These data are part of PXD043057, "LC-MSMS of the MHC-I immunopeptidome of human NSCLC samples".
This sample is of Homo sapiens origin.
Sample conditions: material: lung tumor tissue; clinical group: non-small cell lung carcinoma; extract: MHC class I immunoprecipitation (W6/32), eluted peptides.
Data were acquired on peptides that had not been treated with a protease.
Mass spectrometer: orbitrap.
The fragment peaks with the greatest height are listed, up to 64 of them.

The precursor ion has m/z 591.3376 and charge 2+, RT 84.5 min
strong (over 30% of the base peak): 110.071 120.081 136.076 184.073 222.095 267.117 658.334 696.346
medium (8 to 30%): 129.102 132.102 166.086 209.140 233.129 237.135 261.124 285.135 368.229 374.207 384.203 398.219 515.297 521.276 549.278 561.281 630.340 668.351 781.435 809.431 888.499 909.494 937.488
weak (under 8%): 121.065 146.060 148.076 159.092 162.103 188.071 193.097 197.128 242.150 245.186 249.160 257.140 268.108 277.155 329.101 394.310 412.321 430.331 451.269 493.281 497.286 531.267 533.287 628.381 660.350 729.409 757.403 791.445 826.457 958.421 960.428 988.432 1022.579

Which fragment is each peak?
132.102 y1; 245.186 y2; 549.278 b4; 696.346 b5; 809.431 b6; 937.488 b7; 531.267 b4-H2O; 668.351 a5; 781.435 a6; 909.494 a7; 120.081 immonium F; 136.076 immonium Y

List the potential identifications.
RYQTFLQLL, near certain, 98%